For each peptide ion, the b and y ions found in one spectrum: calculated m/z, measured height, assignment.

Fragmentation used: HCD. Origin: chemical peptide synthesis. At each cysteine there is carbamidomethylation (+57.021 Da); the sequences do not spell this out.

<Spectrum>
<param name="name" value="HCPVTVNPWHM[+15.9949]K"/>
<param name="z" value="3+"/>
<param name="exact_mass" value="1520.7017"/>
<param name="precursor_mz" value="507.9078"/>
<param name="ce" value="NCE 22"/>
<mz_array>147.113 247.613 294.148 298.097 298.136 347.671 357.673 404.692 414.695 431.207 453.219 464.229 494.218 514.753 595.266 612.813 614.788 617.286 688.305 692.829 694.334 714.339 808.377 828.382</mz_array>
<intensity_array>0.04 0.04 0.12 0.40 0.26 0.08 0.84 0.08 0.57 0.15 0.04 0.10 0.25 0.04 0.73 0.54 0.09 0.12 0.07 0.40 0.52 1.00 0.39 0.40</intensity_array>
<ann>"y1" "b4 2+" "y2" "b2" "b5 2+" "b6 2+" "y5 2+" "b7 2+" "y6 2+" "y3" "b8 2+" "y7 2+" "b4" "y8 2+" "b5" "y10 2+" "b10 2+" "y4" "b11 2+" "y11 2+" "b6" "y5" "b7" "y6"</ann>
</Spectrum>

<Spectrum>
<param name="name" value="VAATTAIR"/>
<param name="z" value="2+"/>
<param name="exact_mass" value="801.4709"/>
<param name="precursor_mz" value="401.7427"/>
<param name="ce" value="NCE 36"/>
<mz_array>171.113 175.119 230.648 242.150 288.203 359.240 460.288 561.336 632.373 703.410</mz_array>
<intensity_array>0.65 0.43 0.01 0.05 0.08 0.17 0.31 0.42 1.00 0.73</intensity_array>
<ann>"b2" "y1" "y4 2+" "b3" "y2" "y3" "y4" "y5" "y6" "y7"</ann>
</Spectrum>

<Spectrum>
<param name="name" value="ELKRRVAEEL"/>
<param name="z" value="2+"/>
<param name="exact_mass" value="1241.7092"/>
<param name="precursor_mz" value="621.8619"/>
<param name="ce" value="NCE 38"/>
<mz_array>132.102 243.134 261.145 342.219 391.753 491.793 500.799 527.330 556.315 557.341 716.394</mz_array>
<intensity_array>0.25 0.63 0.07 0.19 0.07 0.69 1.00 0.07 0.88 0.61 0.28</intensity_array>
<ann>"y1" "b2" "y2" "b5 2+" "b6 2+" "b8 2+" "y8 2+" "b4" "b9 2+" "y9 2+" "y6"</ann>
</Spectrum>

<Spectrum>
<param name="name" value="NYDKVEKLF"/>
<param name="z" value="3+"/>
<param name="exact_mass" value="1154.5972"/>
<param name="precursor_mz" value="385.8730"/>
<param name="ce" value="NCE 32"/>
<mz_array>166.086 279.170 382.239 407.265 439.753 536.308 635.376</mz_array>
<intensity_array>1.00 0.28 0.29 0.42 0.72 0.42 0.32</intensity_array>
<ann>"y1" "y2" "y6 2+" "y3" "y7 2+" "y4" "y5"</ann>
</Spectrum>

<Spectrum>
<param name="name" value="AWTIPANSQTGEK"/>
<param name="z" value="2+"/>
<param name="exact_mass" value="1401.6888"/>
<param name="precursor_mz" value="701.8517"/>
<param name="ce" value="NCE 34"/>
<mz_array>147.113 258.124 333.177 359.171 434.225 466.228 472.255 562.283 649.315 666.333 763.358 834.395 931.448 1044.532 1145.580</mz_array>
<intensity_array>0.09 0.34 0.02 0.29 0.11 0.13 0.03 0.03 0.07 0.02 0.06 0.07 1.00 0.06 0.10</intensity_array>
<ann>"y1" "b2" "y3" "b3" "y4" "y9 2+" "b4" "y5" "y6" "y12 2+" "y7" "y8" "y9" "y10" "y11"</ann>
</Spectrum>

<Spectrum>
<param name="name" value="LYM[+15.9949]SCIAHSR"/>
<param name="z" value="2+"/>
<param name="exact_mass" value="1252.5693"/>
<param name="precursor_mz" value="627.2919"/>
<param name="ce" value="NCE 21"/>
<mz_array>175.119 262.151 277.155 399.210 424.190 470.247 489.218 511.222 570.750 583.331 671.253 743.362 784.337 830.394 855.374 977.429 992.433 1079.465</mz_array>
<intensity_array>0.06 0.27 0.17 0.33 0.21 0.37 1.00 0.05 0.54 0.18 0.09 0.18 0.09 0.51 0.13 0.39 0.21 0.08</intensity_array>
<ann>"y1" "y2" "b2" "y3" "b3" "y4" "y8 2+" "b4" "y9 2+" "y5" "b5" "y6" "b6" "y7" "b7" "y8" "b8" "b9"</ann>
</Spectrum>

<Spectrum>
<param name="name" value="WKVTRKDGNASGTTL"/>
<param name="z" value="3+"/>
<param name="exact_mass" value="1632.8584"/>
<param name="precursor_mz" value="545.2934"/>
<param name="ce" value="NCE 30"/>
<mz_array>132.102 233.150 315.182 414.250 457.764 622.331 650.841 701.365 751.889</mz_array>
<intensity_array>0.88 0.86 0.19 0.08 0.13 0.20 0.36 0.99 1.00</intensity_array>
<ann>"y1" "y2" "b2" "b3" "b7 2+" "b11 2+" "b12 2+" "b13 2+" "b14 2+"</ann>
</Spectrum>